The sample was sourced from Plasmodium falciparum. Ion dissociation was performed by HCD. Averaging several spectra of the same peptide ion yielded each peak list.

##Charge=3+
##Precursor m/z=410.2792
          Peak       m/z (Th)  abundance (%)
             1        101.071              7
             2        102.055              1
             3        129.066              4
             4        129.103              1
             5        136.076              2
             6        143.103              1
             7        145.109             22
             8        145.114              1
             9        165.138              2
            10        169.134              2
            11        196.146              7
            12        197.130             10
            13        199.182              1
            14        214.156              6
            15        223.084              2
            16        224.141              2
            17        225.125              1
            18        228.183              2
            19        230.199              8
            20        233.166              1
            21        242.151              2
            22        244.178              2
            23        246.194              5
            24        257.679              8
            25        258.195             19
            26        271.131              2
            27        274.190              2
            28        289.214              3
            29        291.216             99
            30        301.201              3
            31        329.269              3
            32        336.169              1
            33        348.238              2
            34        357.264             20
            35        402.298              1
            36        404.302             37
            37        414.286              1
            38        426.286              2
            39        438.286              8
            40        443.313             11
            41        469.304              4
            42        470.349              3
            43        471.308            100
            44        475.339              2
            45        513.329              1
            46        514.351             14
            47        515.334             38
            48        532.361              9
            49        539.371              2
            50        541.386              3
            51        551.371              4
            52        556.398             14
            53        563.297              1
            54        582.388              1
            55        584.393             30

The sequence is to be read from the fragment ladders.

Precursor at m/z 410.2792 and 3+, hence neutral mass 1227.816 Da.

y series, C-terminal end first, starting from the mass of water plus a proton (19.018):
y1 291.216: +272.198 = K(+144.10)
y2 404.302: +113.086 = L/I
y3 532.361: +128.059 = Q
From the final y ion to the full peptide (MH+): 696.46 = a gap, left open

b series, read from the N-terminus, beginning at a proton (1.007):
b1 258.195: +257.188 = L/I with the terminal +144.10
b2 357.264: +99.069 = V
b3 471.308: +114.044 = N
b4 584.393: +113.085 = L/I

Between the cleavages of b 584.393 and y 532.361, by the precursor mass: 113.08 = L/I

Peptide match [iTRAQ4plex]-LVNLIQIK[iTRAQ4plex]; calc. mass 1227.816 Da. The ladders do not distinguish L from I.

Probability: 0.99
Marked peaks: y1 291.22; y2 404.30; y3 532.36; b1 258.20; b2 357.26; b3 471.31; b4 584.39; y1-NH3 274.19; y3-H2O 514.35; y3-NH3 515.33; a1 230.20; a2 329.27; a3 443.31; a4 556.40; int IQ-CO 214.16; int IQ 242.15; imm(Q) 101.07; cleaved tag 145.11